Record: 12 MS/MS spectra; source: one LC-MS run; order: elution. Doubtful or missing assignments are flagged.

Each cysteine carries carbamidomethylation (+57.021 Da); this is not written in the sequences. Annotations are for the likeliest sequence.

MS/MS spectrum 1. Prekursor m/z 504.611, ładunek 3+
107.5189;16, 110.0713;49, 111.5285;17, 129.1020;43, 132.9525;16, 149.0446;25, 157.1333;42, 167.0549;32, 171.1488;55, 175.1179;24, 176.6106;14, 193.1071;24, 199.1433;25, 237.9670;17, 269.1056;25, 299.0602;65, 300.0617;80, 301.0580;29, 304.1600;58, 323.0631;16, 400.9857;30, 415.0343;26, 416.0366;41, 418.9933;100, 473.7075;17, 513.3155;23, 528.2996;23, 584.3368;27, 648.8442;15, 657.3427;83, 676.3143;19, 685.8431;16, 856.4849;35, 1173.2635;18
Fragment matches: 171.1488: a2; 175.1179: y1; 199.1433: b2; 513.3155: y4; 528.2996: y10^2; 657.3427: y12^2
Call: VVEEAQGSKAPIQR (0.90)
Matched intensity: 20%

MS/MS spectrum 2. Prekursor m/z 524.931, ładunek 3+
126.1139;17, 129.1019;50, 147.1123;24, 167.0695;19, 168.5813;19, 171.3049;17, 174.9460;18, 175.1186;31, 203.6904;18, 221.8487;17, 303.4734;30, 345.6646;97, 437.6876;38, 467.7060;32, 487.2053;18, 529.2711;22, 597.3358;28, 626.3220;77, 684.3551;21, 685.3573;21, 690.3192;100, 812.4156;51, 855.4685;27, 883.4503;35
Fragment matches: 175.1186: y1; 345.6646: y6^2; 529.2711: y5-CH4SO; 597.3358: b5; 626.3220: y6-CH4SO; 684.3551: b6; 690.3192: y6; 812.4156: b7; 883.4503: b8
Call: TRPIESQAPGVM(+15.99)DR (0.90)
Matched intensity: 56%

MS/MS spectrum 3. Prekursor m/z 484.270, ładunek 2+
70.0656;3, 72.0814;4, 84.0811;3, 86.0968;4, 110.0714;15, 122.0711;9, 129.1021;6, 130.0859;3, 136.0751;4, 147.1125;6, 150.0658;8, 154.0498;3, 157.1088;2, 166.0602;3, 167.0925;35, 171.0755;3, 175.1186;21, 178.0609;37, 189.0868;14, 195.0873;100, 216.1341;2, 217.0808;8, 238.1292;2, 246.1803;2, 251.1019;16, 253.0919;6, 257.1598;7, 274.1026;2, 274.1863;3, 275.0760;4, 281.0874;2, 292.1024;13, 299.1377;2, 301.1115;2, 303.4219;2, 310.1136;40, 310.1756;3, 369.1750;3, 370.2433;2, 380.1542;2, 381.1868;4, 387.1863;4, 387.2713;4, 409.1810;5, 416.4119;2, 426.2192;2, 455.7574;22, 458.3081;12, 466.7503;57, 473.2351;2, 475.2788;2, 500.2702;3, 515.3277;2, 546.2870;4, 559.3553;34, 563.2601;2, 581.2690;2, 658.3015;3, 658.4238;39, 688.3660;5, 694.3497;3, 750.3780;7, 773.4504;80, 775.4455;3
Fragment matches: 72.0814: imm. V; 86.0968: imm. L/I; 110.0714: imm. H; 157.1088: y1-H2O; 167.0925: a2; 175.1186: y1; 195.0873: b2; 253.0919: internal HD; 257.1598: y2-NH3; 274.1863: y2; 292.1024: b3-H2O; 310.1136: b3; 370.2433: y3-NH3; 381.1868: a4; 387.1863: internal DVTA; 387.2713: y3; 409.1810: b4; 455.7574: y8^2; 458.3081: y4; 559.3553: y5; 563.2601: b6-H2O; 581.2690: b6; 658.4238: y6; 694.3497: b7; 773.4504: y7
Call: GHDVTAIVR (0.99)
Matched intensity: 65%

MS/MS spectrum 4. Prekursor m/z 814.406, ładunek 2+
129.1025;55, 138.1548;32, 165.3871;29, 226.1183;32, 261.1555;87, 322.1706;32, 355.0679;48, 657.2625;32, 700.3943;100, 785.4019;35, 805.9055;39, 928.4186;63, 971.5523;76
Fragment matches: 129.1025: y1-H2O; 226.1183: internal PQ; 261.1555: y2; 657.2625: b5; 700.3943: y6; 928.4186: b8; 971.5523: y9
Call: FNEEHGITPQTINK (0.60) or another sequence or form (0.40)

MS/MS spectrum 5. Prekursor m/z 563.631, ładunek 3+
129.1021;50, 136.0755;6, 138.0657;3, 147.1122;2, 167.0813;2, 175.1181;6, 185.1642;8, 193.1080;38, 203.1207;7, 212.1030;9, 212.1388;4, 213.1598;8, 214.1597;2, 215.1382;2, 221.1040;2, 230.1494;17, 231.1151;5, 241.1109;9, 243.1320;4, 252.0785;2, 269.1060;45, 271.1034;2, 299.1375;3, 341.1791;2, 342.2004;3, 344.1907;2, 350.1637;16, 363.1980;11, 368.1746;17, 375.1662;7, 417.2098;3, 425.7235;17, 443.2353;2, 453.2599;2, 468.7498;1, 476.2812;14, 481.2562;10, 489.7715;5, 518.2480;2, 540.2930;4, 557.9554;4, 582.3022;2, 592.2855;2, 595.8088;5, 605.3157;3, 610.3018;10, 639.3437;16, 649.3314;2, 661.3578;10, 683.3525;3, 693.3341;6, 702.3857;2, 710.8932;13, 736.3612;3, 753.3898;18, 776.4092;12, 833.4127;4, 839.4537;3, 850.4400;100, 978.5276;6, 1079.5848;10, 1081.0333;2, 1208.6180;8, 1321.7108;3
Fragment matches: 136.0755: imm. Y; 175.1181: y1; 185.1642: internal VL-CO; 203.1207: internal MV-CO; 212.1030: internal PN; 212.1388: internal TK-H2O; 213.1598: internal VL; 215.1382: internal LE-CO; 230.1494: internal TK; 231.1151: internal MV; 241.1109: a2; 243.1320: internal LE; 269.1060: b2; 342.2004: internal VLE; 350.1637: b3-H2O; 363.1980: y3; 368.1746: b3; 375.1662: internal PNY; 417.2098: y7-NH3^2; 425.7235: y7^2; 453.2599: a4; 468.7498: b8^2; 476.2812: y4; 481.2562: b4; 489.7715: y8^2; 540.2930: y9^2; 557.9554: p-NH3^3; 582.3022: a5; 592.2855: b5-H2O; 595.8088: y10-H2O^2; 610.3018: b5; 639.3437: y5; 661.3578: y11^2; 693.3341: b6-H2O; 702.3857: y12-NH3^2; 710.8932: y12^2; 736.3612: y6-NH3; 753.3898: y6; 776.4092: y13^2; 833.4127: y7-NH3; 839.4537: b7; 850.4400: y7; 978.5276: y8; 1079.5848: y9; 1208.6180: y10; 1321.7108: y11
Call: HMVLETKPNYLSTR (0.99)
Matched intensity: 80%

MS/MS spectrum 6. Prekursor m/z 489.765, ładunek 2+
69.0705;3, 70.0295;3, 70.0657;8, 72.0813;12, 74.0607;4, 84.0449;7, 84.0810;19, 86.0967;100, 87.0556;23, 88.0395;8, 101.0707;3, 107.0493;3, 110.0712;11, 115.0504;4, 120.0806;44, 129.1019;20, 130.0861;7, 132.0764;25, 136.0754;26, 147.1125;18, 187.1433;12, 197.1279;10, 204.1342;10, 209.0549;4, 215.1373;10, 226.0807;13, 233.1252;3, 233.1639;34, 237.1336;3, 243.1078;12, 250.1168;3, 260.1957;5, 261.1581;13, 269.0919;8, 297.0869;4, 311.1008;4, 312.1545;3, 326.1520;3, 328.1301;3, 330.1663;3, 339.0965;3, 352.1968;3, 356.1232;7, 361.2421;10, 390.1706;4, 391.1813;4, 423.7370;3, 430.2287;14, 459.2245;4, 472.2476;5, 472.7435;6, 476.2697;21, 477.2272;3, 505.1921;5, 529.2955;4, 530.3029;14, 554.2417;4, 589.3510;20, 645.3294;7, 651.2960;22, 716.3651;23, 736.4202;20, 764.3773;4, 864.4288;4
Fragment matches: 74.0607: imm. T; 84.0449: imm. Q-NH3; 84.0810: imm. K-NH3; 86.0967: imm. L/I; 87.0556: a1; 88.0395: imm. D; 101.0707: imm. Q; 120.0806: imm. F; 129.1019: y1-H2O; 130.0861: y1-NH3; 147.1125: y1; 187.1433: internal TI-CO; 197.1279: internal TI-H2O; 215.1373: internal TI; 226.0807: b2-NH3; 233.1639: internal FI-CO; 243.1078: b2; 260.1957: y2; 261.1581: internal FI; 312.1545: internal IDT-H2O; 330.1663: internal IDT; 361.2421: y3; 390.1706: b3; 423.7370: y7-H2O^2; 476.2697: y4; 589.3510: y5; 736.4202: y6
Call: NQFIDTIK (0.99)
Matched intensity: 62%

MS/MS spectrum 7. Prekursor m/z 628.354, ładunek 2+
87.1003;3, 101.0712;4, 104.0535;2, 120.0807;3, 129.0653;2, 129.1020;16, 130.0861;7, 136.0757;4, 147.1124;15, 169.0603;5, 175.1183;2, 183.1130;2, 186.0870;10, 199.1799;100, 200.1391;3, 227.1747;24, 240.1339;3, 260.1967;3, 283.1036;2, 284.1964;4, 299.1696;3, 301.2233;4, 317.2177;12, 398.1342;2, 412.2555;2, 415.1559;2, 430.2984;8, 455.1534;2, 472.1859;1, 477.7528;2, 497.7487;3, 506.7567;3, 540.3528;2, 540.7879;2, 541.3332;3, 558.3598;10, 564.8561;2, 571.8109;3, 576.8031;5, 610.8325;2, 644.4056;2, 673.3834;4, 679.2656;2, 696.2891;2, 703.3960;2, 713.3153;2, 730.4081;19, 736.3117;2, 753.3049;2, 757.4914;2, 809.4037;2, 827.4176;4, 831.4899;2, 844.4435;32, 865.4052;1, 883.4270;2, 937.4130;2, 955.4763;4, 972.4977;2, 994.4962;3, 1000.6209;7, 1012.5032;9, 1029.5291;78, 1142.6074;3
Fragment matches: 101.0712: imm. Q; 129.1020: y1-H2O; 130.0861: y1-NH3; 147.1124: y1; 186.0870: internal GQ; 199.1799: a2; 227.1747: b2; 260.1967: y2; 284.1964: b3; 299.1696: internal IGQ; 317.2177: y3; 412.2555: b4; 415.1559: internal QNGD; 430.2984: y4; 477.7528: y9-H2O^2; 506.7567: y10-NH3^2; 541.3332: y5-NH3; 558.3598: y5; 571.8109: y11^2; 673.3834: y6; 730.4081: y7; 827.4176: y8-NH3; 844.4435: y8; 955.4763: y9-NH3; 1012.5032: y10-NH3; 1029.5291: y10; 1142.6074: y11
Call: LIGQNGDQLGIK (0.99)
Matched intensity: 81%

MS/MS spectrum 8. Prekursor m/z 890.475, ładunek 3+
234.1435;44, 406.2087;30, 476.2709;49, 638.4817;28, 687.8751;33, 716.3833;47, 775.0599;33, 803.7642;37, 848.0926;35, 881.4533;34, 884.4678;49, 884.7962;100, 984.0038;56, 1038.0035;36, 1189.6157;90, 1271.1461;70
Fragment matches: 234.1435: y2; 406.2087: b3; 476.2709: y4; 884.4678: p-H2O^3; 884.7962: p-NH3^3; 984.0038: b17^2; 1189.6157: y21^2; 1271.1461: y22^2
Call: KYNANIFRPAINFSTNDKVEISK (0.90)
Matched intensity: 63%

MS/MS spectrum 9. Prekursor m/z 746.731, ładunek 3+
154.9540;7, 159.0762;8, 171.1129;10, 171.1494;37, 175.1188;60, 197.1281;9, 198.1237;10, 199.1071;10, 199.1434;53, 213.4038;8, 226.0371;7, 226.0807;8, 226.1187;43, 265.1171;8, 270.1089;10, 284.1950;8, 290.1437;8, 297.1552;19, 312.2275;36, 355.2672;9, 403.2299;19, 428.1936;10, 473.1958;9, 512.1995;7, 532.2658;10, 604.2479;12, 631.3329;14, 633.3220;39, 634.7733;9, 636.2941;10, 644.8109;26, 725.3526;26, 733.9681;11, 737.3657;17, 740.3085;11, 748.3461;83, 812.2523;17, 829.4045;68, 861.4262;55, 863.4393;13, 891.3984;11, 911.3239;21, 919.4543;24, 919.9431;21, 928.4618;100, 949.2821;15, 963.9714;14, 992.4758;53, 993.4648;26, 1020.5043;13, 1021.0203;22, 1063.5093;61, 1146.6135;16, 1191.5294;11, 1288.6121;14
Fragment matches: 171.1494: a2; 175.1188: y1; 199.1434: b2; 284.1950: internal VLA; 312.2275: b3; 512.1995: internal PSPDD; 631.3329: y10^2; 737.3657: y12^2; 829.4045: y14^2; 919.4543: y16-H2O^2; 919.9431: y16-NH3^2; 928.4618: y16^2; 963.9714: y17^2; 1020.5043: y18^2; 1146.6135: y9
Call: VVLAPTPSPDDSFPLIERER (0.90)
Matched intensity: 39%

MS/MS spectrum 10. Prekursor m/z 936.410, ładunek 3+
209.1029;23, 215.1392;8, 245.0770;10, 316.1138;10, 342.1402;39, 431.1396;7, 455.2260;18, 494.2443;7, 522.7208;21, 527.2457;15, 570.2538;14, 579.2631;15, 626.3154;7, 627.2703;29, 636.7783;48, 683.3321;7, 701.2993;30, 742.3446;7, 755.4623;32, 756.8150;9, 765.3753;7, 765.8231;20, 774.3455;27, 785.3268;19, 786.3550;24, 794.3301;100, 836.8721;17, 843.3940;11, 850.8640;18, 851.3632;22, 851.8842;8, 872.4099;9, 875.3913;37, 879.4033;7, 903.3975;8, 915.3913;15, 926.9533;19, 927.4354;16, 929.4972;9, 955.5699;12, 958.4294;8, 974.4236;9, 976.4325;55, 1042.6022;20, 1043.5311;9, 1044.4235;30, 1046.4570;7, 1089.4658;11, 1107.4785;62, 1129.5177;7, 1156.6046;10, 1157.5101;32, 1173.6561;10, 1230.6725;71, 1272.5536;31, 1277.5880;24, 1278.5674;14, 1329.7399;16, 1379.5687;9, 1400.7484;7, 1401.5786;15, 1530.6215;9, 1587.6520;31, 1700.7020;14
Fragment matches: 209.1029: b2; 245.0770: internal DE; 316.1138: internal EEG; 342.1402: y3; 431.1396: internal DEEG; 455.2260: y4; 494.2443: b4; 522.7208: b8^2; 570.2538: y5; 579.2631: b9^2; 627.2703: y6; 636.7783: b10^2; 701.2993: b11^2; 756.8150: b12-H2O^2; 765.8231: b12^2; 774.3455: y7; 785.3268: b13-H2O^2; 786.3550: b6; 794.3301: b13^2; 850.8640: b14^2; 851.3632: b14^2+i; 875.3913: y8; 915.3913: b7; 958.4294: y9-H2O; 976.4325: y9; 1044.4235: b8; 1089.4658: y10-H2O; 1107.4785: y10; 1129.5177: a9; 1157.5101: b9; 1272.5536: b10; 1277.5880: y12; 1401.5786: b11; 1530.6215: b12; 1587.6520: b13
Call: AHERYEEELDEEGIMTTFGDLHAD (0.99)
Matched intensity: 69%

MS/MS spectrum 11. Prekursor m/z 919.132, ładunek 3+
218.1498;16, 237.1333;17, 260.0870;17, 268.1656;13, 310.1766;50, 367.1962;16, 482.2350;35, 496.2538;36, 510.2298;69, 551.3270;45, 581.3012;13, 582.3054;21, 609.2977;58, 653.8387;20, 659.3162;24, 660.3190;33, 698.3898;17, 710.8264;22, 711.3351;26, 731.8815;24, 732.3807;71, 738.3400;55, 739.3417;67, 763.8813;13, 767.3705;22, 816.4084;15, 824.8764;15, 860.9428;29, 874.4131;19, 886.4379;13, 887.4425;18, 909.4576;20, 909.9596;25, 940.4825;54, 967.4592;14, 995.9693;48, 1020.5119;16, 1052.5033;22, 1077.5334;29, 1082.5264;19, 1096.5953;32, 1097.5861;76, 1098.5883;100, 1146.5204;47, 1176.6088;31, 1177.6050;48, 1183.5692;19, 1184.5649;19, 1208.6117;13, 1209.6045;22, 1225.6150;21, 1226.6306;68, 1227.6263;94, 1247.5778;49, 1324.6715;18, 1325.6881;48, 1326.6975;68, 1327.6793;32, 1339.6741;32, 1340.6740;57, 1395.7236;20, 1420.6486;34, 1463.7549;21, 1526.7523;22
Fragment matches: 218.1498: y2; 268.1656: b3-H2O; 551.3270: y5; 653.8387: b13-H2O^2; 698.3898: y6; 816.4084: y15^2; 940.4825: b9; 1077.5334: y20-NH3^2; 1082.5264: y10-CH4SO; 1146.5204: y10; 1183.5692: y11-CH4SO; 1184.5649: y11-CH4SO+i; 1247.5778: y11; 1324.6715: b13; 1395.7236: b14
Call: LTALGEHFAPSLSALTGDEM(+15.99)FPHVAK (0.90)
Matched intensity: 19%

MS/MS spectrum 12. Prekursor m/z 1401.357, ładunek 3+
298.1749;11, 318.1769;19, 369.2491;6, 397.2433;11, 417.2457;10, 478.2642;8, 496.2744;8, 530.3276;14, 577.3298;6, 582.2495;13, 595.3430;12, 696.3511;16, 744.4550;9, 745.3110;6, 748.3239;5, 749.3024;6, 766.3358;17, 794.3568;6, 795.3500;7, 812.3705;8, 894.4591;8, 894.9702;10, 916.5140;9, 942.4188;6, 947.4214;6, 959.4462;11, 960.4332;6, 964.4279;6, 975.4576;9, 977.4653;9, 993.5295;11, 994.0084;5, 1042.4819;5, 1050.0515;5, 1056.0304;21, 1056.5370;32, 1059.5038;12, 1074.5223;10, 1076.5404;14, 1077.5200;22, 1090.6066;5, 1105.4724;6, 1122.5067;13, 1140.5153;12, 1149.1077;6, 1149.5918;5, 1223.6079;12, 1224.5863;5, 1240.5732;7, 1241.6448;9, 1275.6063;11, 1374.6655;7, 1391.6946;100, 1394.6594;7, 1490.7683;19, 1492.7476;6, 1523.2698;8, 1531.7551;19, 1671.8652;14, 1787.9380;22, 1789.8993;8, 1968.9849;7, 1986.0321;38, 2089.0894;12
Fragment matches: 298.1749: internal PSI; 318.1769: y3; 397.2433: internal PSIV; 417.2457: y4; 496.2744: internal PSPTL; 530.3276: y5; 582.2495: internal PSGPEN; 595.3430: internal PTPSIV; 696.3511: y13^2; 744.4550: y7; 812.3705: b8-H2O; 894.4591: y17^2; 916.5140: y9; 959.4462: b9-H2O; 960.4332: b9-NH3; 977.4653: b9; 993.5295: y19^2; 1050.0515: y20^2; 1059.5038: y10-NH3; 1076.5404: y10; 1122.5067: b10-H2O; 1140.5153: b10; 1149.1077: y22^2; 1223.6079: y11; 1374.6655: y13-NH3; 1391.6946: y13; 1490.7683: y14; 1523.2698: y30-NH3^2; 1531.7551: y30^2; 1787.9380: y17; 1968.9849: y19-NH3; 1986.0321: y19
Call: TINEDGSLFYPSGPENPSPTLPTPSIVPAFCGDTILVNGK (0.90)
Matched intensity: 62%

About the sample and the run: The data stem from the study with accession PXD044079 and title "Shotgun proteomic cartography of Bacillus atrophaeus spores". Species: Bacillus atrophaeus ATCC 9372. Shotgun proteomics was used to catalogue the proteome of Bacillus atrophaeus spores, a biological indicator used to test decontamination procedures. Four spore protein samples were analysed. Experimental condition: strain: ATCC 9372; material: spores; extract: SDS-PAGE single band, trypsin digest. The digestion used trypsin. Data acquired on Q Exactive HF.